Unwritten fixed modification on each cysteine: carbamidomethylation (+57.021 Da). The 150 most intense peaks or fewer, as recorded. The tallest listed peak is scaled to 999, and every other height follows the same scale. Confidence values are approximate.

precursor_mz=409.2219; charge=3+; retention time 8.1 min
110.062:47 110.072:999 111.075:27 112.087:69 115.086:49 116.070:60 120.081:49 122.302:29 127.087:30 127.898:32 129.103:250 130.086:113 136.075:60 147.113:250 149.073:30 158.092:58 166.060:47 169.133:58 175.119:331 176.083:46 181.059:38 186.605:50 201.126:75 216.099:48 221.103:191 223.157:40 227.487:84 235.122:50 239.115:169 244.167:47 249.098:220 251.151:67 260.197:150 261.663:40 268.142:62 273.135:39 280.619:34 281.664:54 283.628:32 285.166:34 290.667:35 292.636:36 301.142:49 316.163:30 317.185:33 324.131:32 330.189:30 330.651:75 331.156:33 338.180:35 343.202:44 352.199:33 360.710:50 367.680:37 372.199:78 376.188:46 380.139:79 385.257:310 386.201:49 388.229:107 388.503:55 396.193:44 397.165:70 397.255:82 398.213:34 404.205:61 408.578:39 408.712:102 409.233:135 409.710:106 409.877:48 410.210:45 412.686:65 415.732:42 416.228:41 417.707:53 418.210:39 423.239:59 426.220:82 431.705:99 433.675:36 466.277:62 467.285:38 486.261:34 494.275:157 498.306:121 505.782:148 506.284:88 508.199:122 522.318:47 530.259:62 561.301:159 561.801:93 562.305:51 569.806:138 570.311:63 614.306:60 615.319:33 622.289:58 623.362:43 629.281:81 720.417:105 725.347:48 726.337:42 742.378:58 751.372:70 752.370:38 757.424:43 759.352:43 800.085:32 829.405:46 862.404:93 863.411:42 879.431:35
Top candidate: SQRPCVTHIK
P(correct): 99%
PTMs: only the fixed ones
Calculated mass: 1224.6397 Da
Error: +3.4 ppm
Matched intensity: 35%
Protein: KLF transcription factor 5 (KLF5, A4IFB2)
Location: 150-159
Taxon: Bos taurus
Neutral mass: 1224.644 Da
Order not fixed by the main ion series: P4-C5
Peak labels: 110.072 imm(H), 111.075 imm(H) 13C, 112.087 imm(R-NH3), 129.103 y1-H2O, 130.086 y1-NH3, 147.113 y1, 186.605 b3++, 216.099 b2, 260.197 y2, 352.199 internal THI, 372.199 b3, 397.255 y3, 498.306 y4, 505.782 y8++, 506.284 y8++ 13C, 561.301 y9-NH3++, 561.801 y9-NH3++ 13C, 562.305 y9-NH3++ 13C2, 569.806 y9++, 570.311 y9++ 13C, 629.281 b5, 829.405 b7

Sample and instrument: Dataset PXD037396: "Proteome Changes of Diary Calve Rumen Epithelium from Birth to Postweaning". Species sampled: Bos taurus. Experimental condition: strain: Holstein; material: rumen epithelium. For digestion, trypsin was used. Which instrument and fragmentation? Q Exactive HF and HCD.